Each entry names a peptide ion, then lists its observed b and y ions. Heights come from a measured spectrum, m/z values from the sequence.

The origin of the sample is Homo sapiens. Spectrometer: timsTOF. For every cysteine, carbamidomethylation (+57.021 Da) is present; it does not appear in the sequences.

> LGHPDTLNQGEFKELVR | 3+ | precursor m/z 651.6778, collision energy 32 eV
308.1717:35 b_3
367.6952:100 b_7^2+
387.2714:33 y_3
396.2423:64 y_6^2+
516.3140:73 y_4
520.2514:48 b_5
621.2991:29 b_6
644.4090:69 y_5
717.3910:59 y_12^2+
734.3832:27 b_7
774.9045:52 y_13^2+
783.8810:61 b_14^2+
791.4774:53 y_6
823.4308:58 y_14^2+
848.4261:56 b_8
920.5200:58 y_7
977.5414:69 y_8
1105.6000:33 y_9
1162.5487:18 b_11
1219.6429:49 y_10

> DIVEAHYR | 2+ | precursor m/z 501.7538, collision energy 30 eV
229.1183:5 b_2
328.1867:3 b_3
338.1823:9 y_2
457.2293:9 b_4
475.2412:44 y_3
528.2664:6 b_5
546.2783:51 y_4
665.3253:6 b_6
675.3209:100 y_5
774.3893:87 y_6
887.4734:5 y_7

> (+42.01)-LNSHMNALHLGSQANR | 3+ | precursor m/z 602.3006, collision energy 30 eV
270.1448:32 b_2
357.1768:54 b_3
360.1990:19 y_3
370.1632:37 b_6^2+
405.6818:36 b_7^2+
441.7307:65 y_8^2+
488.2576:39 y_4
494.2358:49 b_4
498.2727:44 y_9^2+
530.7533:52 b_9^2+
533.7913:44 y_10^2+
575.2896:40 y_5
587.2953:35 b_10^2+
590.8127:35 y_11^2+
625.2762:11 b_5
632.3110:93 y_6
656.3329:21 y_12^2+
724.8624:33 y_13^2+
739.3192:11 b_6
745.3951:100 y_7
768.3784:66 y_14^2+
810.3563:13 b_7
825.3999:31 y_15^2+
882.4540:24 y_8
923.4404:21 b_8
1180.6182:19 y_11
1311.6586:18 y_12

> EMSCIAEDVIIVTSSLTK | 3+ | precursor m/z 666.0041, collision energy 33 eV
448.2766:41 y_4
508.1530:38 b_4
530.8342:92 y_10^2+
535.3086:21 y_5
621.2371:32 b_5
636.3563:65 y_6
692.2742:62 b_6
735.4247:76 y_7
848.5088:100 y_8
868.4609:62 y_16^2+
936.3438:40 b_8
961.5928:33 y_9
1035.4121:60 b_9
1148.4962:38 b_10
1175.6882:21 y_11
1375.7679:89 y_13

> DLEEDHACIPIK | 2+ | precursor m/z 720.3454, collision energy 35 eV
229.1183:21 b_2
260.1969:13 y_2
357.2496:100 y_3
358.1609:18 b_3
470.3337:17 y_4
487.2035:35 b_4
602.2304:7 b_5
630.3643:40 y_5
701.4015:31 y_6
739.2893:20 b_6
810.3264:32 b_7
838.4604:19 y_7
953.4873:24 y_8
970.3571:40 b_8
1082.5299:20 y_9
1083.4412:38 b_9
1180.4939:9 b_10
1211.5725:8 y_10
1293.5780:27 b_11

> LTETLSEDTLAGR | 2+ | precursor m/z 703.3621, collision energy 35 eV
232.1404:38 y_2
303.1775:34 y_3
344.1816:38 b_3
416.2616:60 y_4
445.2293:100 b_4
517.3093:60 y_5
558.3134:26 b_5
632.3362:37 y_6
645.3454:37 b_6
761.3788:17 y_7
848.4108:72 y_8
961.4949:36 y_9
990.4626:24 b_9
1062.5426:79 y_10
1103.5466:18 b_10
1174.5837:13 b_11
1191.5852:30 y_11
1292.6328:33 y_12